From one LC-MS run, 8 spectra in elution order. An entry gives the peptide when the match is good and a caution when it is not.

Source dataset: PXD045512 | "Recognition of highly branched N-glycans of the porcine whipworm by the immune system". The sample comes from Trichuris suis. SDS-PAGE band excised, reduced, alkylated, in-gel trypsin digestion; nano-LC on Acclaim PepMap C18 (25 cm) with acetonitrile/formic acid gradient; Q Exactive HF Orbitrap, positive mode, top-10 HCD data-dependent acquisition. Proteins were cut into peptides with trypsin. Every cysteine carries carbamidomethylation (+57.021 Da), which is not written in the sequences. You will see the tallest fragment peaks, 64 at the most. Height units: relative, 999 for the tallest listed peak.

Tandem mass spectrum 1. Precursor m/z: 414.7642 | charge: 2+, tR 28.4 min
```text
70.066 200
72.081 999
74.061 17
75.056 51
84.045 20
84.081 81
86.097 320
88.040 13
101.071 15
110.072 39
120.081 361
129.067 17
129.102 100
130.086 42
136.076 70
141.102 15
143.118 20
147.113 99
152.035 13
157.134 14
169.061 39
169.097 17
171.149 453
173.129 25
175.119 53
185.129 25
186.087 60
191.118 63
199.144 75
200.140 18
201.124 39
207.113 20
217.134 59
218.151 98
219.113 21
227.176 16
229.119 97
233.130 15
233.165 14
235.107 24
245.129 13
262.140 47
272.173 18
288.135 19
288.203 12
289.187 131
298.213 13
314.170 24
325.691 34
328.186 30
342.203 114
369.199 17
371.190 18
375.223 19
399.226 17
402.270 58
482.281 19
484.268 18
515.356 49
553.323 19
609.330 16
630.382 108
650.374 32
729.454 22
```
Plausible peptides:
- VVDLLAAK	firm, 99%
Identified fragments:
ion	m/z
V immonium	72.081
a(2)	171.149
L/I immonium	86.097
y(3)	289.187
internal DLL	342.203
y(6)	630.382
y(1)-H2O	129.102
y(1)	147.113
y(2)	218.151
internal DL	229.119
K-NH3 immonium	84.081
b(2)	199.144
y(4)	402.270
y(5)	515.356
y(1)-NH3	130.086
y(2)-NH3	201.124
internal VDL	328.186
internal LA	185.129
b(3)	314.170
y(7)	729.454
y(2)-H2O	200.140
internal LL	227.176
internal LA-CO	157.134
internal LLA	298.213
D immonium	88.040

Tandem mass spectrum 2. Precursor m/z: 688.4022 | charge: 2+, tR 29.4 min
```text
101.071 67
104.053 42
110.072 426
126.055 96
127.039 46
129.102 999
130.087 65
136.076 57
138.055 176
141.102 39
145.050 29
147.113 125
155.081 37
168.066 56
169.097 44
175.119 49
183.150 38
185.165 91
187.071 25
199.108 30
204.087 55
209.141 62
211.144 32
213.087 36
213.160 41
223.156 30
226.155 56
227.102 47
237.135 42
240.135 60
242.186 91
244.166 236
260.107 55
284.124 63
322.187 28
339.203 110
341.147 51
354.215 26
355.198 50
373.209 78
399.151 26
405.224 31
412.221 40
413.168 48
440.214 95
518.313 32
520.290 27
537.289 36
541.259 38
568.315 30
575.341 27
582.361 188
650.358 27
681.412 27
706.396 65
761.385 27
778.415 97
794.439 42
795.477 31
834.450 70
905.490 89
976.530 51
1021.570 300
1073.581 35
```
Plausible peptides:
- (ac)-ALKPENVPLQPK	firm, 99%
Identified fragments:
ion	m/z
y(1)-H2O	129.102
y(9)	1021.570
y(2)	244.166
y(5)	582.361
y(1)	147.113
internal PLQ	339.203
internal PENV	440.214
Q immonium	101.071
y(1)-NH3	130.087
y(2)-H2O	226.155
internal PEN	341.147
y(3)-NH3	355.198
b(7)	794.439
y(7)	795.477
y(10)++	575.341
y(3)-H2O	354.215

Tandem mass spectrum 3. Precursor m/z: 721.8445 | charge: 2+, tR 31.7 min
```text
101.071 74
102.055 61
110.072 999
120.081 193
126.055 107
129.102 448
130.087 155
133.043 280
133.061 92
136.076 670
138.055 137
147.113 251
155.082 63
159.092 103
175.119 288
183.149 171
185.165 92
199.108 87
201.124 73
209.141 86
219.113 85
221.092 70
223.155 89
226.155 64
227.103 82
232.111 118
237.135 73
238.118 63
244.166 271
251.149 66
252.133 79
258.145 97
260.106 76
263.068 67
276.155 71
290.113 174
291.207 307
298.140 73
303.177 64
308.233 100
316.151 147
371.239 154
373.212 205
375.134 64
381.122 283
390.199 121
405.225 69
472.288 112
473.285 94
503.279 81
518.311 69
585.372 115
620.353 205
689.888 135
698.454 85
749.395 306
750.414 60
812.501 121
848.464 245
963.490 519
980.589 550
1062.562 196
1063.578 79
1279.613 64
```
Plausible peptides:
- YGCVDVEFAVQR	good, 90%
Identified fragments:
ion	m/z
Y immonium	136.076
y(8)	963.490
y(6)	749.395
y(1)	175.119
b(3)	381.122
C(cam) immonium	133.043
y(7)	848.464
y(5)	620.353
y(9)	1062.562
F immonium	120.081
y(4)	473.285
Q immonium	101.071
b(2)	221.092
internal CVD	375.134
y(2)	303.177
y(11)	1279.613
E immonium	102.055

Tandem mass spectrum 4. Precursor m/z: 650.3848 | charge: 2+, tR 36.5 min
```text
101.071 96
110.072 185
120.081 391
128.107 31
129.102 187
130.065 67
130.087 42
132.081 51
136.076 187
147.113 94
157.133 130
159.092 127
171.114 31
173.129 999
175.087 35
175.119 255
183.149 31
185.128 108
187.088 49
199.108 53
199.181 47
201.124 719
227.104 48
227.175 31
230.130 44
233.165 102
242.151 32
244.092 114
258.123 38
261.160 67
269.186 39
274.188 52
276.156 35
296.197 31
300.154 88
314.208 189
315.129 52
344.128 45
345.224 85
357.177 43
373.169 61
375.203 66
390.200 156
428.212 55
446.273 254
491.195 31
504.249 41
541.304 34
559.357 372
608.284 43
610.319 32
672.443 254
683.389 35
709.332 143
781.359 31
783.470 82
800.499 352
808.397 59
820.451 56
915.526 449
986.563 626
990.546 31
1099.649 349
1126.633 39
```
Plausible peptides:
- SILADQLLTAVR	firm, 99%
Identified fragments:
ion	m/z
a(2)	173.129
b(2)	201.124
y(9)	986.563
y(8)	915.526
y(5)	559.357
y(7)	800.499
y(10)	1099.649
y(1)	175.119
y(6)	672.443
y(4)	446.273
b(3)	314.208
internal LA-CO	157.133
internal DQ	244.092
internal LA	185.128
Q immonium	101.071
internal LAD	300.154
y(3)	345.224
y(7)-NH3	783.470
internal LADQ	428.212
y(2)	274.188
internal ADQ	315.129
internal IL-CO	199.181
internal DQL	357.177
internal QL	242.151
b(6)-H2O	610.319
internal IL	227.175
internal AV	171.114
b(3)-H2O	296.197

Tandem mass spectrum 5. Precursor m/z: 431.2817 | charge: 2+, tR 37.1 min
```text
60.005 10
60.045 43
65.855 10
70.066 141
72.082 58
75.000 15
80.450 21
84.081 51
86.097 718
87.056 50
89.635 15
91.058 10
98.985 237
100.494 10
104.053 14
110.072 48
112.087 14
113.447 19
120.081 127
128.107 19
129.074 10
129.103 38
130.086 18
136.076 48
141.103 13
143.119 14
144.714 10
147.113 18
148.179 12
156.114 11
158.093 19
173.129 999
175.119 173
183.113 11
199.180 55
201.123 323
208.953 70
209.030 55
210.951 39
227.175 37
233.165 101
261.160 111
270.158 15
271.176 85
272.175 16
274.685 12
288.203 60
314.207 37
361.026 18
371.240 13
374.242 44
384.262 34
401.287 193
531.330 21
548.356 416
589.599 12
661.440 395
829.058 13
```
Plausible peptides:
- SLLFLIR	tentative, 50%
- SIIFLLR	tentative, 50%
Identified fragments, taking the likeliest candidate:
ion	m/z
a(2)	173.129
L/I immonium	86.097
y(4)	548.356
y(5)	661.440
b(2)	201.123
y(3)	401.287
y(1)	175.119
F immonium	120.081
internal LF	261.160
internal LF-CO	233.165
y(2)-NH3	271.176
y(2)	288.203
internal LL-CO	199.180
internal LLF	374.242
a(1)	60.045
internal LL	227.175
b(3)	314.207
y(3)-NH3	384.262
y(4)-NH3	531.330
y(1)-NH3	158.093
R-NH3 immonium	112.087
y(4)++	274.685
b(2)-H2O	183.113

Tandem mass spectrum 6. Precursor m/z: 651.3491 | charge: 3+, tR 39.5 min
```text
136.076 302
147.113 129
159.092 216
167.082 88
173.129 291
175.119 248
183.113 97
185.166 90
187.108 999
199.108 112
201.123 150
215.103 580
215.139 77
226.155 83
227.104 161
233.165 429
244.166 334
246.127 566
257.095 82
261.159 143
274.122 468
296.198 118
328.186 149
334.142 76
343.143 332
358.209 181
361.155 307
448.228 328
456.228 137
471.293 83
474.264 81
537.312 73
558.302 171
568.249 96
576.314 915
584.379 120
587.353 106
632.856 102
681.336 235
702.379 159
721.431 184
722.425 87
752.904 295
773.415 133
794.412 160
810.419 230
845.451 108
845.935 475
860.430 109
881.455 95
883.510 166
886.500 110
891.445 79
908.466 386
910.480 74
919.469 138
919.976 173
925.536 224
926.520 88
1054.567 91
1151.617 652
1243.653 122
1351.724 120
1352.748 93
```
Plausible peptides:
- DVICLSLPEGFHILNPK	firm, 99%
Identified fragments:
ion	m/z
a(2)	187.108
y(10)++	576.314
y(10)	1151.617
b(2)	215.103
b(15)-H2O++	845.935
y(2)	244.166
internal CLS-H2O	343.143
internal CLS	361.155
internal PEGFHI	681.336
y(6)	721.431
y(3)	358.209
b(3)	328.186
y(1)	147.113
y(5)	584.379
y(11)++	632.856
internal PEGFH	568.249
y(9)	1054.567
y(4)	471.293
y(2)-H2O	226.155
internal EGF	334.142
Looks chimeric with: RWLLLSNPSLADIVAER/3 at m/z 651.70, with y(1) 175.119, y(4) 474.264, y(5) 587.353, y(6) 702.379, y(7) 773.415, b(7) 883.510, y(8) 886.500

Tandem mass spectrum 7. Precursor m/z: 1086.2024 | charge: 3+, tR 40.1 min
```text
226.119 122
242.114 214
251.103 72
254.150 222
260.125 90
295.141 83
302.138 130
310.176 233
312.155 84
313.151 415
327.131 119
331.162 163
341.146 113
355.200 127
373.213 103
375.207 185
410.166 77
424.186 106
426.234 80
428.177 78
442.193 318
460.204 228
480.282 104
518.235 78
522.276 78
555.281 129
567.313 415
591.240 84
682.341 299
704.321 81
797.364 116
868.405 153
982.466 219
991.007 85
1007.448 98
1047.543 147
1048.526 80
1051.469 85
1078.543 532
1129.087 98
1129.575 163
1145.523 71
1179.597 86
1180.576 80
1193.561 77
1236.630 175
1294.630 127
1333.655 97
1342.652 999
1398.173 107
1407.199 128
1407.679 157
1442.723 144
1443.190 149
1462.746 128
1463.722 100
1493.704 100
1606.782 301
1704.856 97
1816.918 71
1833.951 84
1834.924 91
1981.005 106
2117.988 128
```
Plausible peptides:
- ISATAEPDNTYLFELELRDPIADDSGLYK	firm, 99%
Identified fragments:
ion	m/z
y(23)++	1342.652
y(10)	1078.543
y(5)	567.313
y(6)	682.341
y(2)	310.176
b(3)-H2O	254.150
b(10)-H2O	982.466
internal SAT-H2O	242.114
y(21)++	1236.630
internal SATA	331.162
y(8)	868.405
y(18)++	1047.543
y(25)++	1442.723
b(6)-H2O	555.281
y(24)++	1407.199
y(13)	1462.746
b(4)-H2O	355.200
internal PDN	327.131
y(7)	797.364
y(24)-H2O++	1398.173
y(17)	1981.005
y(4)	480.282
b(4)	373.213
y(19)++	1129.087
y(23)-H2O++	1333.655
y(15)	1704.856
internal SAT	260.125
y(20)++	1179.597
y(17)++	991.007
internal PDNTY	591.240
y(16)	1833.951
internal PDNTYL	704.321
b(5)-H2O	426.234
internal PDNT	428.177
y(11)	1193.561
b(11)-H2O	1145.523
y(16)-NH3	1816.918

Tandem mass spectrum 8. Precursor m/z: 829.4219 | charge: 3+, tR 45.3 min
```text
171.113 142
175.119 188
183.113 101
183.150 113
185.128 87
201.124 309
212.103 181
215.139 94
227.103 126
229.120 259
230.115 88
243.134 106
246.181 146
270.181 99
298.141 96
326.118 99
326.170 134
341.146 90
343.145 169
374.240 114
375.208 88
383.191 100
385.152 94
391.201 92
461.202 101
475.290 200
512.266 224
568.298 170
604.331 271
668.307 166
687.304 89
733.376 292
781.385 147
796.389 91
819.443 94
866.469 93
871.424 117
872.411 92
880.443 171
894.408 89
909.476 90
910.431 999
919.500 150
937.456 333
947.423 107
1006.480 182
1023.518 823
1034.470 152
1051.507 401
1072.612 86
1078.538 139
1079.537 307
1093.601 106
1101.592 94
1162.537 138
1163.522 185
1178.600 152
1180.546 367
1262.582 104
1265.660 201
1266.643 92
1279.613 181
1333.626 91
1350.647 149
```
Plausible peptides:
- NPMPEVLEILAVENGFEETQVK	firm, 99%
Identified fragments:
ion	m/z
b(8)	910.431
b(9)	1023.518
y(9)	1051.507
y(10)	1180.546
y(8)	937.456
internal EV-CO	201.124
y(6)	733.376
y(5)	604.331
internal EV	229.120
y(4)	475.290
y(10)-NH3	1163.522
b(9)-NH3	1006.480
b(2)	212.103
y(11)	1279.613
y(7)	880.443
internal PEVLE	568.298
b(3)	343.145
b(6)	668.307
y(9)-NH3	1034.470
y(12)	1350.647
b(7)	781.385
y(2)	246.181
internal AV	171.113
y(10)-H2O	1162.537
internal PEV	326.170
internal PE	227.103
y(3)	374.240
internal LE	243.134
y(11)-NH3	1262.582
b(3)-NH3	326.118
internal LE-CO	215.139
y(12)-NH3	1333.626
internal TQ	230.115
internal LA	185.128